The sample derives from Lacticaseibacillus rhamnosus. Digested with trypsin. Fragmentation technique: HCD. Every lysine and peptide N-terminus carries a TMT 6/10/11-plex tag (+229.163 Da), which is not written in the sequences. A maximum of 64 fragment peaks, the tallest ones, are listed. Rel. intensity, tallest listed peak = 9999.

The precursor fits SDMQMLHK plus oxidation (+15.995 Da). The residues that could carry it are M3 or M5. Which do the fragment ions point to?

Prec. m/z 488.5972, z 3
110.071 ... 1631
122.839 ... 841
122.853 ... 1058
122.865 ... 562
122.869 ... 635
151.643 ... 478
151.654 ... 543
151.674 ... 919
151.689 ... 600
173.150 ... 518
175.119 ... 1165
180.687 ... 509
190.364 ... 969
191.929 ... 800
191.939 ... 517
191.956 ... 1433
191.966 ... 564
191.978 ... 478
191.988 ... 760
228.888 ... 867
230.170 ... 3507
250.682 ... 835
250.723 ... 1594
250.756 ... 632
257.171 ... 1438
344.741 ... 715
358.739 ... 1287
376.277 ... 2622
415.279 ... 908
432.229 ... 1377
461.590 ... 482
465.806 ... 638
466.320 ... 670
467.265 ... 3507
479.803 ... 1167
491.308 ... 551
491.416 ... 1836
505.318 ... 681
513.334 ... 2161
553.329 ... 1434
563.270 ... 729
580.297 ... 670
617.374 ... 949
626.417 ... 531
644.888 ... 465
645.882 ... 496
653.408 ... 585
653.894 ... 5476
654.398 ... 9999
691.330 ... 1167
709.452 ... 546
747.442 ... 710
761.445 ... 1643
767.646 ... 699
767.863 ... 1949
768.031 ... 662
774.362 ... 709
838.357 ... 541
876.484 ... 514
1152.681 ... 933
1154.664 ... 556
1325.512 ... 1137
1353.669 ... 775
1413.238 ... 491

It sits on M5: SDMQM[Oxidation]LHK. The site that agrees with b3 at 563.270 and b4 at 691.330 is M5 and not M3.

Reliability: firm, 99%
Fragment ions:
immonium H	110.07
intact tag	230.17
y2++	257.17
y1	376.28
b2	432.23
precursor-CH4SO+++	467.27
y2	513.33
b3	563.27
y3	626.42
b4	691.33
y4-CH4SO	709.45
b5-CH4SO	774.36
b5	838.36